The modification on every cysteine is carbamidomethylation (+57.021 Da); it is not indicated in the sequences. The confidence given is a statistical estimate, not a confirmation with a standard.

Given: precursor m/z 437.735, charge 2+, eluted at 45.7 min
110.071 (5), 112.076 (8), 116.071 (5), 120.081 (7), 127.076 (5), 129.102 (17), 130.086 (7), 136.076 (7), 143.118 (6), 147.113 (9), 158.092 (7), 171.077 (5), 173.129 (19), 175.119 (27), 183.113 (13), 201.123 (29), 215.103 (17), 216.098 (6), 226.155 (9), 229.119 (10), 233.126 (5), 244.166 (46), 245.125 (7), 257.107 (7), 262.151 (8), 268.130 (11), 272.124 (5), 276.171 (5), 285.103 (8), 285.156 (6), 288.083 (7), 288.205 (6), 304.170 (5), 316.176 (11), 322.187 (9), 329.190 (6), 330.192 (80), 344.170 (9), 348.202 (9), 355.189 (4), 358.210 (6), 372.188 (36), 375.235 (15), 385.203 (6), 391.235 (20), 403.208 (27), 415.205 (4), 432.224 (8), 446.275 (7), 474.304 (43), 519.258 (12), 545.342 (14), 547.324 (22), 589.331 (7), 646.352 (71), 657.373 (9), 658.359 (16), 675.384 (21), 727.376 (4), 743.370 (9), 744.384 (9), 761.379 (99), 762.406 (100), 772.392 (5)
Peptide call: IDGDVLSR
Probability correct: 99%
Cleavages seen: 7 of 7 | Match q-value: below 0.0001 | From protein: Probable fatty-acid-CoA ligase FadD36 (Fatty-acid-CoA synthetase) (Fatty-acid-CoA synthase) (fadD36, O05295) | Organism: Mycobacterium tuberculosis | Observed mass: 873.455 Da | Stretches of unproven order: none
Fragment ions: 175.119 y1 | 262.151 y2 | 375.235 y3 | 474.304 y4 | 589.331 y5 | 646.352 y6 | 761.379 y7 | 229.119 b2 | 158.092 y1-NH3 | 245.125 y2-NH3 | 358.210 y3-NH3 | 743.370 y7-H2O | 372.188 y7-H2O 2+ | 268.130 b3-H2O | 201.123 a2 | 272.124 internal GDV | 288.083 internal DGD

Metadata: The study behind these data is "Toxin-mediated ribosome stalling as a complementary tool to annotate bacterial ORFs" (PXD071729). The sample analysed here came from Mycobacterium tuberculosis H37Rv. Digestion was done with trypsin. Data were collected on Orbitrap Eclipse.